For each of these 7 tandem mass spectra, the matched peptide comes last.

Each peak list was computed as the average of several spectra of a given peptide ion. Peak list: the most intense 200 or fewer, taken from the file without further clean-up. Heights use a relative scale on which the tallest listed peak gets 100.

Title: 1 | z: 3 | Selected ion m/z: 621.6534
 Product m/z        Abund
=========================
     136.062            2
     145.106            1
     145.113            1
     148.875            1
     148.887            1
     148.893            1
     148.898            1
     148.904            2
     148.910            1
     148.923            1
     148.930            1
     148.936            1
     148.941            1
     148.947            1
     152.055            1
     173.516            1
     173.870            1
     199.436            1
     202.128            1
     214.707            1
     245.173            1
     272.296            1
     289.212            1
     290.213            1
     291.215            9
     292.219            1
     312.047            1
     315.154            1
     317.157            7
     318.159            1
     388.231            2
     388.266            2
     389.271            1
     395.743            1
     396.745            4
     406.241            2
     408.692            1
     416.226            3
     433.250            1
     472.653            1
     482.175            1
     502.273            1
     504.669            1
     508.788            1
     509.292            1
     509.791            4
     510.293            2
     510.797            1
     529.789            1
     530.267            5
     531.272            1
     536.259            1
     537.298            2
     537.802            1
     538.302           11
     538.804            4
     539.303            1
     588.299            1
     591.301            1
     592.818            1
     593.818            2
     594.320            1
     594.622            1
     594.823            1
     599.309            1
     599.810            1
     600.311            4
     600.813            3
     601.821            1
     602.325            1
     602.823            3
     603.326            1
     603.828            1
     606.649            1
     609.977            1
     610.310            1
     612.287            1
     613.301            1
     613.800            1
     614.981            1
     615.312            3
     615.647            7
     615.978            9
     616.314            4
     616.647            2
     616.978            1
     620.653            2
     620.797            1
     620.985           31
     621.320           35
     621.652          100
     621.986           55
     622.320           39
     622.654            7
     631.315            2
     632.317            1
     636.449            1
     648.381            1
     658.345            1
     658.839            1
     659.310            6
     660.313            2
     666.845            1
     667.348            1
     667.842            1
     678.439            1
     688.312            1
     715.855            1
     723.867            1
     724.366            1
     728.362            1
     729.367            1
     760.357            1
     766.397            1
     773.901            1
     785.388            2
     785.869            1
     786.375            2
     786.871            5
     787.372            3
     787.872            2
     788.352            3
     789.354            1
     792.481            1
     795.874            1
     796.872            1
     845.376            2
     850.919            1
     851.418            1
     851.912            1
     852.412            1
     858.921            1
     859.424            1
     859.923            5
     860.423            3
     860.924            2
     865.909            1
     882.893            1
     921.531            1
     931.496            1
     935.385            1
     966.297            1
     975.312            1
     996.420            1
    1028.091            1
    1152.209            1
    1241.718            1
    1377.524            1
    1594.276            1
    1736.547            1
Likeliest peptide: [iTRAQ4plex]-GDVNEEGPENK[iTRAQ4plex]DK[iTRAQ4plex]
Est. probability: 99%
Assigned peaks: 145.106 -> whole tag | 202.128 -> b1 | 291.215 -> y1 | 292.219 -> y1 13C | 317.157 -> b2 | 318.159 -> b2 13C | 388.231 -> a3 | 396.745 -> y4^2 | 406.241 -> y2 | 416.226 -> b3 | 502.273 -> a4 | 509.791 -> y6^2 | 510.293 -> y6^2 13C | 510.797 -> y6^2 13C2 | 529.789 -> y7-NH3^2 | 530.267 -> b4 | 531.272 -> b4 13C | 538.302 -> y7^2 | 538.804 -> y7^2 13C | 539.303 -> y7^2 13C2 | 593.818 -> y8-H2O^2 | 594.320 -> y8-H2O^2 13C | 594.823 -> y8-H2O^2 13C2 | 602.823 -> y8^2 | 603.326 -> y8^2 13C | 603.828 -> y8^2 13C2 | 615.647 -> parent-H2O^3 | 615.978 -> parent-NH3^3 | 616.314 -> parent-NH3^3 13C | 616.647 -> parent-NH3^3 13C2 | 616.978 -> parent-NH3^3 13C3 | 621.652 -> parent^3 | 621.986 -> parent^3 13C | 622.320 -> parent^3 13C2 | 622.654 -> parent^3 13C3 | 631.315 -> a5 | 632.317 -> a5 13C | 658.345 -> y9-H2O^2 | 658.839 -> y9-H2O^2 13C | 659.310 -> b5 | 660.313 -> b5 13C | 667.348 -> y9^2 | 667.842 -> y9^2 13C | 678.439 -> y3 | 715.855 -> y10-NH3^2 | 724.366 -> y10^2 | 728.362 -> int PENK[iTRAQ4plex]D | 760.357 -> a6 | 773.901 -> y11^2 | 786.871 -> b12^2 | 787.372 -> b12^2 13C | 787.872 -> b12^2 13C2 | 788.352 -> b6 | 789.354 -> b6 13C | 792.481 -> y4 | 845.376 -> b7 | 921.531 -> y5

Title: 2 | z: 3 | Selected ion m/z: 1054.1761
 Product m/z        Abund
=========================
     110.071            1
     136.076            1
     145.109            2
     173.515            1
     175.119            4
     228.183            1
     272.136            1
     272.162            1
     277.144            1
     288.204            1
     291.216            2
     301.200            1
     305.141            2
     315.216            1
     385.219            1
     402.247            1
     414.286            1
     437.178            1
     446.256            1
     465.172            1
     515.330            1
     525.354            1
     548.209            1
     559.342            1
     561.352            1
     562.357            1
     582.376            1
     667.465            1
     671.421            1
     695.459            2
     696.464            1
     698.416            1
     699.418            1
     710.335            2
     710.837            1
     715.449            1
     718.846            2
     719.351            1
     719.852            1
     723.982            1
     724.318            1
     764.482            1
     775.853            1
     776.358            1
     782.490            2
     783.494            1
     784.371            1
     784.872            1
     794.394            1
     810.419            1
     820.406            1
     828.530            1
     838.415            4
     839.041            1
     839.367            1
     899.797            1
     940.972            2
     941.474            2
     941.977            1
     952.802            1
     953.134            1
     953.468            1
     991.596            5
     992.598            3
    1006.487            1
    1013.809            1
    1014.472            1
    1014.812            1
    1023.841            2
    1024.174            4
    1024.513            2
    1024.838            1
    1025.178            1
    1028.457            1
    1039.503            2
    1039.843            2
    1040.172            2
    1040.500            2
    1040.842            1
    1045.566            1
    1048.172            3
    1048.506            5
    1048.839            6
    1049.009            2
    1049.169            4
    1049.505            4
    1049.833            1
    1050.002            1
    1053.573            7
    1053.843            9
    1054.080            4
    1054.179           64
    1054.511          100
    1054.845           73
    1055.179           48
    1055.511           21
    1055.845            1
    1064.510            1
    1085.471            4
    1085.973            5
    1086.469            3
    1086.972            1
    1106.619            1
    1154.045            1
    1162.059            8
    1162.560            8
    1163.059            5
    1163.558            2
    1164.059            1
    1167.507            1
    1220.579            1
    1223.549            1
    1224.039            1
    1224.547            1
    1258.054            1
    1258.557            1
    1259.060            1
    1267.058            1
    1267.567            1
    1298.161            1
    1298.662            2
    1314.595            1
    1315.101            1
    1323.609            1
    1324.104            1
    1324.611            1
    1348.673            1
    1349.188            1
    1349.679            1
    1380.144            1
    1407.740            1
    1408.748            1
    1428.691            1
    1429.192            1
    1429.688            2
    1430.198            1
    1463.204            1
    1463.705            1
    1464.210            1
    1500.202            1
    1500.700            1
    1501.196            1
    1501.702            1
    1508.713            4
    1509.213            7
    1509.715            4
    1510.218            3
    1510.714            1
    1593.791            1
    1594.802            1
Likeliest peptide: [iTRAQ4plex]-C[Carbamidomethyl]C[Carbamidomethyl]TK[iTRAQ4plex]PESERMPC[Carbamidomethyl]TEDYLSLILNR
Est. probability: 99%
Assigned peaks: 136.076 -> imm. Y | 145.109 -> whole tag | 175.119 -> y1 | 272.136 -> y2-NH3 | 277.144 -> a1 | 305.141 -> b1 | 385.219 -> y3-NH3 | 402.247 -> y3 | 437.178 -> a2 | 465.172 -> b2 | 515.330 -> y4 | 548.209 -> b3-H2O | 698.416 -> y6-NH3 | 699.418 -> y6-NH3 13C | 710.335 -> b9-NH3^2 | 710.837 -> b9-NH3^2 13C | 715.449 -> y6 | 718.846 -> b9^2 | 719.351 -> b9^2 13C | 719.852 -> b9^2 13C2 | 775.853 -> b10-NH3^2 | 776.358 -> b10-NH3^2 13C | 784.371 -> b10^2 | 784.872 -> b10^2 13C | 810.419 -> a4 | 820.406 -> b4-H2O | 828.530 -> y7 | 838.415 -> b4 | 940.972 -> y15^2 | 941.474 -> y15^2 13C | 941.977 -> y15^2 13C2 | 952.802 -> y22^3 | 953.134 -> y22^3 13C | 953.468 -> y22^3 13C2 | 991.596 -> y8 | 992.598 -> y8 13C | 1048.172 -> parent-H2O^3 | 1048.506 -> parent-H2O^3 13C | 1048.839 -> parent-H2O^3 13C2 | 1049.169 -> parent-H2O^3 13C3 | 1054.179 -> parent^3 | 1054.511 -> parent^3 13C | 1054.845 -> parent^3 13C2 | 1055.179 -> parent^3 13C3 | 1064.510 -> b6 | 1085.471 -> b15^2 | 1085.973 -> b15^2 13C | 1086.469 -> b15^2 13C2 | 1086.972 -> b15^2 13C3 | 1106.619 -> y9 | 1162.059 -> y19^2 | 1162.560 -> y19^2 13C | 1163.059 -> y19^2 13C2 | 1163.558 -> y19^2 13C3 | 1223.549 -> b17^2 | 1224.039 -> b17^2 13C | 1224.547 -> b17^2 13C2 | 1258.054 -> b18-H2O^2 | 1258.557 -> b18-H2O^2 13C | 1259.060 -> b18-H2O^2 13C2 | 1267.058 -> b18^2 | 1267.567 -> b18^2 13C | 1298.161 -> y20^2 | 1298.662 -> y20^2 13C | 1314.595 -> b19-H2O^2 | 1315.101 -> b19-H2O^2 13C | 1323.609 -> b19^2 | 1324.104 -> b19^2 13C | 1324.611 -> b19^2 13C2 | 1348.673 -> y21^2 | 1349.188 -> y21^2 13C | 1349.679 -> y21^2 13C2 | 1380.144 -> b20^2 | 1428.691 -> y22^2 | 1429.192 -> y22^2 13C | 1429.688 -> y22^2 13C2 | 1430.198 -> y22^2 13C3 | 1593.791 -> y13 | 1594.802 -> y13 13C

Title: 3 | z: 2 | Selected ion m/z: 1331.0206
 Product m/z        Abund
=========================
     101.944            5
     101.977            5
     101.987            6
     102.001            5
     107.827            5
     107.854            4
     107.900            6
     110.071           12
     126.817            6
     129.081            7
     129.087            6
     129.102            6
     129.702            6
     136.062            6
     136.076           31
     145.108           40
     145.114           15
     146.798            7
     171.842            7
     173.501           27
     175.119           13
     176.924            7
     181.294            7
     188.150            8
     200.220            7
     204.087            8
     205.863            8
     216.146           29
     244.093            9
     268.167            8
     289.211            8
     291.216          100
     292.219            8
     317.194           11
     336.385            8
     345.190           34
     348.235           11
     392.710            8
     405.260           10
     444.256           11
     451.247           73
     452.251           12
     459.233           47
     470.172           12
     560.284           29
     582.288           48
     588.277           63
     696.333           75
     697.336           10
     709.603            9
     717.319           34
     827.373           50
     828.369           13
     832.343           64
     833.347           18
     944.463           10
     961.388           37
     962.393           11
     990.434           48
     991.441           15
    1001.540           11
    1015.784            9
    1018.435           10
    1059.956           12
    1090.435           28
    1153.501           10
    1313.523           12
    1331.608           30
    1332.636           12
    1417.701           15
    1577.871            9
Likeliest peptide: [iTRAQ4plex]-AENEEDEEEEC[Carbamidomethyl]YYMNMC[Carbamidomethyl]K[iTRAQ4plex]
Est. probability: 99%
Assigned peaks: 136.076 -> imm. Y | 145.108 -> whole tag | 188.150 -> a1 | 216.146 -> b1 | 244.093 -> int EN | 291.216 -> y1 | 292.219 -> y1 13C | 317.194 -> a2 | 345.190 -> b2 | 451.247 -> y2 | 452.251 -> y2 13C | 459.233 -> b3 | 560.284 -> a4 | 582.288 -> y3 | 588.277 -> b4 | 696.333 -> y4 | 697.336 -> y4 13C | 717.319 -> b5 | 827.373 -> y5 | 828.369 -> y5 13C | 832.343 -> b6 | 833.347 -> b6 13C | 961.388 -> b7 | 962.393 -> b7 13C | 990.434 -> y6 | 991.441 -> y6 13C | 1090.435 -> b8 | 1153.501 -> y7 | 1313.523 -> y8

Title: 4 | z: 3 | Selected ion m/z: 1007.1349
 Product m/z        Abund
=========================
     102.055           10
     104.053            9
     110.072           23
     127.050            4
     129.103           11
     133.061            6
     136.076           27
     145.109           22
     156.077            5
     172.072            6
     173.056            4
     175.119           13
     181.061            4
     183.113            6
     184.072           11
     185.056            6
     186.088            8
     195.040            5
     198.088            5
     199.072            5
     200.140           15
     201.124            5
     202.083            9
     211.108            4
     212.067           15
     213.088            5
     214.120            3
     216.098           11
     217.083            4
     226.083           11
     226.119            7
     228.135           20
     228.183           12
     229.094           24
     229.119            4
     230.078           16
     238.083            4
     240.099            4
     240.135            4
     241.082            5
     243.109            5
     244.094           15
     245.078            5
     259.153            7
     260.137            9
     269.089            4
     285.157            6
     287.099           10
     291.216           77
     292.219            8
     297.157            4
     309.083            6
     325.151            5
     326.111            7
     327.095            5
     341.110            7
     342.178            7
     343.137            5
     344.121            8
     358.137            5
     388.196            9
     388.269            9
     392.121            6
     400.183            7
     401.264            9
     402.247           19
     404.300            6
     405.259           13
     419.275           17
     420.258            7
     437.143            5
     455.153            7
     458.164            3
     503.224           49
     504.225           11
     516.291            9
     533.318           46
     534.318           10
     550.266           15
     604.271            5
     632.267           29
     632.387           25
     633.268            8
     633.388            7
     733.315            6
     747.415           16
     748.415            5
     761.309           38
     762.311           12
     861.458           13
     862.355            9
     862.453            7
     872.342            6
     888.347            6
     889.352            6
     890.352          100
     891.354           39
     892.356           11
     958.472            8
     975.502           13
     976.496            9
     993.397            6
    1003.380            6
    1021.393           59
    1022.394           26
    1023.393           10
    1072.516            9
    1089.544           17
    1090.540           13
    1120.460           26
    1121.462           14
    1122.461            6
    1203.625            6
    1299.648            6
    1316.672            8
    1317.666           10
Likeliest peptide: [iTRAQ4plex]-DQDEEEMVGQNGNINLNNNDVNQK[iTRAQ4plex]
Est. probability: 99%
Assigned peaks: 102.055 -> imm. E | 104.053 -> imm. M | 145.109 -> whole tag | 172.072 -> int NG | 186.088 -> int GQ | 200.140 -> int NI-CO | 202.083 -> int ND-CO | 214.120 -> int VN | 216.098 -> int QD-CO | 217.083 -> int DE-CO | 228.135 -> int NI | 229.094 -> int NN | 230.078 -> int ND | 243.109 -> int QN | 244.094 -> int QD | 245.078 -> int DE | 260.137 -> b1 | 285.157 -> int VGQ | 291.216 -> y1 | 292.219 -> y1 13C | 342.178 -> int NIN | 343.137 -> int NNN | 344.121 -> int NND | 388.196 -> b2 | 401.264 -> y2-H2O | 402.247 -> y2-NH3 | 419.275 -> y2 | 458.164 -> int NNND | 503.224 -> b3 | 504.225 -> b3 13C | 516.291 -> y3-NH3 | 533.318 -> y3 | 534.318 -> y3 13C | 604.271 -> a4 | 632.267 -> b4 | 632.387 -> y4 | 633.268 -> b4 13C | 633.388 -> y4 13C | 733.315 -> a5 | 747.415 -> y5 | 748.415 -> y5 13C | 761.309 -> b5 | 762.311 -> b5 13C | 861.458 -> y6 | 862.355 -> a6 | 862.453 -> y6 13C | 872.342 -> b6-H2O | 890.352 -> b6 | 891.354 -> b6 13C | 892.356 -> b6 13C2 | 958.472 -> y7-NH3 | 975.502 -> y7 | 976.496 -> y7 13C | 993.397 -> a7 | 1003.380 -> b7-H2O | 1021.393 -> b7 | 1022.394 -> b7 13C | 1023.393 -> b7 13C2 | 1072.516 -> y8-NH3 | 1089.544 -> y8 | 1090.540 -> y8 13C | 1120.460 -> b8 | 1121.462 -> b8 13C | 1122.461 -> b8 13C2 | 1299.648 -> y10-NH3 | 1316.672 -> y10 | 1317.666 -> y10 13C

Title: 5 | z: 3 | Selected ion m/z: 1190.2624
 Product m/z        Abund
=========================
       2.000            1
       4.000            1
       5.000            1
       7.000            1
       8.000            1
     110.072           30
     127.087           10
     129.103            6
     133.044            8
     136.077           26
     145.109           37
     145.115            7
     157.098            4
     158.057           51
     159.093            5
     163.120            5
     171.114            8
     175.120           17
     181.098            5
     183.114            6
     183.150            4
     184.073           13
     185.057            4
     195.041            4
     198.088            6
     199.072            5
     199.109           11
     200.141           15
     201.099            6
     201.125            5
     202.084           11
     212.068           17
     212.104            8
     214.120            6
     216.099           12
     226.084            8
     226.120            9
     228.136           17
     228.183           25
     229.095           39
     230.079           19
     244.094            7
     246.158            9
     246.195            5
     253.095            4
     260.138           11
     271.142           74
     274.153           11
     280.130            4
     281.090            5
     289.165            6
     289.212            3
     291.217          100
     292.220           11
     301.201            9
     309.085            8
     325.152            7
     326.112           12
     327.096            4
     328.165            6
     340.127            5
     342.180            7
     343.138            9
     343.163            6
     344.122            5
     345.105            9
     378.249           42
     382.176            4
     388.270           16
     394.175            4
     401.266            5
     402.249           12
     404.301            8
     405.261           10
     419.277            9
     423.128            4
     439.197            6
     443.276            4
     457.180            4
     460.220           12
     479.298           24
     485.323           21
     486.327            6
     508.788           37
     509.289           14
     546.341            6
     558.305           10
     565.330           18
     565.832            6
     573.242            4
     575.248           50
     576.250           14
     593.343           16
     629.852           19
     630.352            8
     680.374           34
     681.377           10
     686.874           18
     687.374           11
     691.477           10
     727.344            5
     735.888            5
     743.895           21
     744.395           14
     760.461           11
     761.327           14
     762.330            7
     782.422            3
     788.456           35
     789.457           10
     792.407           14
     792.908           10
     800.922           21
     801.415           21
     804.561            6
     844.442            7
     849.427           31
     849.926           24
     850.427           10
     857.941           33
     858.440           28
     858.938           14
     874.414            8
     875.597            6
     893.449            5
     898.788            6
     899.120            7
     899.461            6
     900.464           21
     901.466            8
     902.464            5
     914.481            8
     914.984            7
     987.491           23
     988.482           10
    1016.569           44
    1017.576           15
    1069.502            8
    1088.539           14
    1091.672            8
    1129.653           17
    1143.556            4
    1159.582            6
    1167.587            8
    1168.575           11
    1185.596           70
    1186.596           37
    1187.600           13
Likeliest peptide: [iTRAQ4plex]-EQNK[iTRAQ4plex]VEIENNNNINDDVLPTSGYSNTSK[iTRAQ4plex]
Est. probability: 99%
Assigned peaks: 136.077 -> imm. Y | 145.109 -> whole tag | 171.114 -> int PT-CO | 181.098 -> int PT-H2O | 184.073 -> int SN-H2O | 198.088 -> int NT-H2O | 199.109 -> int PT | 200.141 -> int NI-CO | 201.099 -> int NN-CO | 202.084 -> int SN | 216.099 -> int NT | 226.084 -> int EN-H2O | 228.136 -> int NI | 229.095 -> int NN | 230.079 -> int ND | 244.094 -> int EN | 246.158 -> a1 | 274.153 -> b1 | 291.217 -> y1 | 292.220 -> y1 13C | 342.180 -> int NNI | 343.138 -> int NNN | 343.163 -> int IND | 345.105 -> int NDD | 378.249 -> y2 | 457.180 -> int NNNN | 479.298 -> y3 | 508.788 -> b6^2 | 509.289 -> b6^2 13C | 565.330 -> b7^2 | 565.832 -> b7^2 13C | 593.343 -> y4 | 629.852 -> b8^2 | 630.352 -> b8^2 13C | 680.374 -> y5 | 681.377 -> y5 13C | 686.874 -> b9^2 | 687.374 -> b9^2 13C | 743.895 -> b10^2 | 744.395 -> b10^2 13C | 760.461 -> a4 | 788.456 -> b4 | 789.457 -> b4 13C | 792.407 -> b11-NH3^2 | 792.908 -> b11-NH3^2 13C | 800.922 -> b11^2 | 801.415 -> b11^2 13C | 849.427 -> b12-NH3^2 | 849.926 -> b12-NH3^2 13C | 850.427 -> b12-NH3^2 13C2 | 857.941 -> b12^2 | 858.440 -> b12^2 13C | 858.938 -> b12^2 13C2 | 900.464 -> y7 | 901.466 -> y7 13C | 902.464 -> y7 13C2 | 914.481 -> b13^2 | 914.984 -> b13^2 13C | 987.491 -> y8 | 988.482 -> y8 13C | 1016.569 -> b6 | 1017.576 -> b6 13C | 1088.539 -> y9 | 1129.653 -> b7 | 1167.587 -> y10-H2O | 1168.575 -> y10-NH3 | 1185.596 -> y10 | 1186.596 -> y10 13C | 1187.600 -> y10 13C2

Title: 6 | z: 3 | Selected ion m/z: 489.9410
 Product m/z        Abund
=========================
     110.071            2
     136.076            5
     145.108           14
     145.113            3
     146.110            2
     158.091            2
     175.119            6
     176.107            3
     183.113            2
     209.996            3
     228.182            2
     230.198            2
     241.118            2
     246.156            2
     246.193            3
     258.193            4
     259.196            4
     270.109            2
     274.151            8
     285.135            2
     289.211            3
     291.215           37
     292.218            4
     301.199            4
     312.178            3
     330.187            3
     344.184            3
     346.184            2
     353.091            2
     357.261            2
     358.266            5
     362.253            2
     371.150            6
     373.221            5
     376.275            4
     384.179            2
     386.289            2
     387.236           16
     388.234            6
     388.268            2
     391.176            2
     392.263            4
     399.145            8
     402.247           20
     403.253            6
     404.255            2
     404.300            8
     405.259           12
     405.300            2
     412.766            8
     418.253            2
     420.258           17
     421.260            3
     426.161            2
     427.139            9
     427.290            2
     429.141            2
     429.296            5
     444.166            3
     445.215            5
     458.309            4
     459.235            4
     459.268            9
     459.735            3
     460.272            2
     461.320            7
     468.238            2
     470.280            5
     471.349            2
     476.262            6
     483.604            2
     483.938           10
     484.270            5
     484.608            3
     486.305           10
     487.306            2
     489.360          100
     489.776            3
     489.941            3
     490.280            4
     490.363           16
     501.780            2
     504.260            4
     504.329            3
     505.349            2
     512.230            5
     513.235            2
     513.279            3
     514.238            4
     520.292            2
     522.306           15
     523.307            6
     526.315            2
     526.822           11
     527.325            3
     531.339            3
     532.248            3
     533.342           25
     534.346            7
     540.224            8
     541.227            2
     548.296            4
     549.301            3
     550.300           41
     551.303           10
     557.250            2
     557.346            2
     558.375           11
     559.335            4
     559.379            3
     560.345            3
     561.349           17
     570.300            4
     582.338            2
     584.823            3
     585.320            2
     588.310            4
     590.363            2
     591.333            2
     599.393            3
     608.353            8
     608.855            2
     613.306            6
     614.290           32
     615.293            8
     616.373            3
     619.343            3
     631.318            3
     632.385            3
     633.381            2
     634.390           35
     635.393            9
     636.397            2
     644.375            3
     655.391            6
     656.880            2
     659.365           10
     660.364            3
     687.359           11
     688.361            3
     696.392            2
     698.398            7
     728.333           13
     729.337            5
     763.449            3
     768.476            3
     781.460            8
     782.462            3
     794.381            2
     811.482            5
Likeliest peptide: [iTRAQ4plex]-EIYHFTLEK[iTRAQ4plex]
Est. probability: 99%
Assigned peaks: 110.071 -> imm. H | 136.076 -> imm. Y | 145.108 -> whole tag | 146.110 -> whole tag 13C | 246.156 -> a1 | 274.151 -> b1 | 291.215 -> y1 | 292.218 -> y1 13C | 344.184 -> b4^2 | 387.236 -> b2 | 388.234 -> b2 13C | 402.247 -> y2-H2O | 403.253 -> y2-H2O 13C | 404.255 -> y2-H2O 13C2 | 420.258 -> y2 | 421.260 -> y2 13C | 459.235 -> b6-H2O^2 | 459.735 -> b6-H2O^2 13C | 468.238 -> b6^2 | 483.938 -> parent-H2O^3 | 484.270 -> parent-H2O^3 13C | 484.608 -> parent-H2O^3 13C2 | 489.941 -> parent^3 | 490.280 -> parent^3 13C | 522.306 -> a3 | 523.307 -> a3 13C | 533.342 -> y3 | 534.346 -> y3 13C | 550.300 -> b3 | 551.303 -> b3 13C | 616.373 -> y4-H2O | 634.390 -> y4 | 635.393 -> y4 13C | 636.397 -> y4 13C2 | 659.365 -> a4 | 660.364 -> a4 13C | 687.359 -> b4 | 688.361 -> b4 13C | 763.449 -> y5-H2O | 781.460 -> y5 | 782.462 -> y5 13C

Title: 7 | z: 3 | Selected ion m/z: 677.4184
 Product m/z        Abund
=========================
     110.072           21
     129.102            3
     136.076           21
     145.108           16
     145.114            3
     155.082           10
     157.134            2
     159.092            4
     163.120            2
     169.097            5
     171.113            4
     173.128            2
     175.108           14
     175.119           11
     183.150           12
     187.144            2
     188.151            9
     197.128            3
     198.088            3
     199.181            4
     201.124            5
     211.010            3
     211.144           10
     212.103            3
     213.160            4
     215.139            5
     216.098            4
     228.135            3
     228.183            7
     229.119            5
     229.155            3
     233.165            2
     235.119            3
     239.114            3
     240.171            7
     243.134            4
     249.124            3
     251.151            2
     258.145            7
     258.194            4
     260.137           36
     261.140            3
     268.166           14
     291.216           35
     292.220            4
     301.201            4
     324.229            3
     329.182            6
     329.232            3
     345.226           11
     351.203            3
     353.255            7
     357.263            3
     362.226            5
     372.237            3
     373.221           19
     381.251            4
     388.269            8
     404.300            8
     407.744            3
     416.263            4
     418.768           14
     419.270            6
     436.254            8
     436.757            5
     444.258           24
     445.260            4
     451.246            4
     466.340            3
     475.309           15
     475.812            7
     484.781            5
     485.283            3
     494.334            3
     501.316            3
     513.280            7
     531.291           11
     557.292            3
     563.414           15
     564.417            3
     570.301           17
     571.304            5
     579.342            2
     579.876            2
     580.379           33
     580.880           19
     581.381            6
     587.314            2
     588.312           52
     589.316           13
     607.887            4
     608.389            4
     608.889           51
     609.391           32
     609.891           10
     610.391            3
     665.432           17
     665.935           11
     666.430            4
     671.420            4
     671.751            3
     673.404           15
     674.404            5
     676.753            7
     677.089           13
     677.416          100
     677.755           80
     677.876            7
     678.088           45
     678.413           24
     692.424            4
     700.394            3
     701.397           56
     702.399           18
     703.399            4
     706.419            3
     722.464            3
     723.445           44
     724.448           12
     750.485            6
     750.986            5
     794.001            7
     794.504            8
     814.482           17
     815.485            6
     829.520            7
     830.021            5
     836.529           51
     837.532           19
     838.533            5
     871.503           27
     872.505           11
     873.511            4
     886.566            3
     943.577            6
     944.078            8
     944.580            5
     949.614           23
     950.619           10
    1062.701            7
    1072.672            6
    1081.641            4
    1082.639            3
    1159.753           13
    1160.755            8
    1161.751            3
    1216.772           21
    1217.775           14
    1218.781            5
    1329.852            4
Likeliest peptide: [iTRAQ4plex]-DIASGLIGPLIIC[Carbamidomethyl]K[iTRAQ4plex]K[iTRAQ4plex]
Est. probability: 99%
Assigned peaks: 145.108 -> whole tag | 155.082 -> int GP | 171.113 -> int GL | 183.150 -> int PL-CO | 198.088 -> int ASG-H2O | 211.144 -> int PL | 216.098 -> int ASG | 258.145 -> int SGL | 260.137 -> b1 | 261.140 -> b1 13C | 268.166 -> int IGP | 291.216 -> y1 | 292.220 -> y1 13C | 324.229 -> int PLI | 329.182 -> int IASG | 345.226 -> a2 | 362.226 -> y3^2 | 373.221 -> b2 | 381.251 -> int LIGP | 416.263 -> a3 | 418.768 -> y4^2 | 419.270 -> y4^2 13C | 444.258 -> b3 | 445.260 -> b3 13C | 475.309 -> y5^2 | 475.812 -> y5^2 13C | 513.280 -> b4-H2O | 531.291 -> b4 | 563.414 -> y2 | 564.417 -> y2 13C | 570.301 -> b5-H2O | 571.304 -> b5-H2O 13C | 580.379 -> y7^2 | 580.880 -> y7^2 13C | 581.381 -> y7^2 13C2 | 588.312 -> b5 | 589.316 -> b5 13C | 608.889 -> y8^2 | 609.391 -> y8^2 13C | 609.891 -> y8^2 13C2 | 610.391 -> y8^2 13C3 | 665.432 -> y9^2 | 665.935 -> y9^2 13C | 666.430 -> y9^2 13C2 | 671.420 -> parent-H2O^3 | 671.751 -> parent-H2O^3 13C | 673.404 -> a6 | 674.404 -> a6 13C | 677.416 -> parent^3 | 677.755 -> parent^3 13C | 678.088 -> parent^3 13C2 | 678.413 -> parent^3 13C3 | 701.397 -> b6 | 702.399 -> b6 13C | 703.399 -> b6 13C2 | 706.419 -> y3-NH3 | 723.445 -> y3 | 724.448 -> y3 13C | 750.485 -> y11^2 | 750.986 -> y11^2 13C | 794.001 -> y12^2 | 794.504 -> y12^2 13C | 814.482 -> b7 | 815.485 -> b7 13C | 829.520 -> y13^2 | 830.021 -> y13^2 13C | 836.529 -> y4 | 837.532 -> y4 13C | 838.533 -> y4 13C2 | 871.503 -> b8 | 872.505 -> b8 13C | 873.511 -> b8 13C2 | 949.614 -> y5 | 950.619 -> y5 13C | 1062.701 -> y6 | 1081.641 -> b10 | 1082.639 -> b10 13C | 1159.753 -> y7 | 1160.755 -> y7 13C | 1161.751 -> y7 13C2 | 1216.772 -> y8 | 1217.775 -> y8 13C | 1218.781 -> y8 13C2 | 1329.852 -> y9

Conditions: Taxonomy: Plasmodium falciparum. Acquired with HCD fragmentation.